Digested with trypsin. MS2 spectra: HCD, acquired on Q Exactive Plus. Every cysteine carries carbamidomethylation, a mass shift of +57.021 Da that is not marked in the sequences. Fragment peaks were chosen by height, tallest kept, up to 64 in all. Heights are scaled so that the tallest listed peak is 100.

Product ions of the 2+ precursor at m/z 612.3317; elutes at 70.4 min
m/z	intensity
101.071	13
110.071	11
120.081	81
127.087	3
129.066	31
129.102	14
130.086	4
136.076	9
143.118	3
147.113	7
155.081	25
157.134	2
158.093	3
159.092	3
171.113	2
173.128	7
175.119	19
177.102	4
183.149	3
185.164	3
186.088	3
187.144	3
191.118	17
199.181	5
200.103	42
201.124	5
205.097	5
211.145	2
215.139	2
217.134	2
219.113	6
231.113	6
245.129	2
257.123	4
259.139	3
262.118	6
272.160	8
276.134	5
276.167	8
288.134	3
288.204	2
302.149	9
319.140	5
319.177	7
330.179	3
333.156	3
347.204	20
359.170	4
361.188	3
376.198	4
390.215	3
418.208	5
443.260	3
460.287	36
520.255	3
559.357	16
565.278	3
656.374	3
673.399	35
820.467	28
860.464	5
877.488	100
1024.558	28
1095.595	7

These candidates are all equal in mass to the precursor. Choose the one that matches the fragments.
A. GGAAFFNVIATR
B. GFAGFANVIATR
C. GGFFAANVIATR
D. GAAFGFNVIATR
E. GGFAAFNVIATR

D

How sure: 0.99
Identified fragments:
y1 175.119
y2 276.167
y3 347.204
y4 460.287
y5 559.357
y6 673.399
y7 820.467
y8 877.488
y9 1024.558
y10 1095.595
b2 129.066
b3 200.103
y1-NH3 158.093
y2-NH3 259.139
y3-NH3 330.179
y4-NH3 443.260
y6-NH3 656.374
y8-NH3 860.464
a2 101.071
internal FG-CO 177.102
internal AF-CO 191.118
internal FG 205.097
internal AF 219.113
internal FN 262.118
internal AFG 276.134
internal GFN 319.140
internal FNV 361.188
internal GFNV 418.208
imm. F 120.081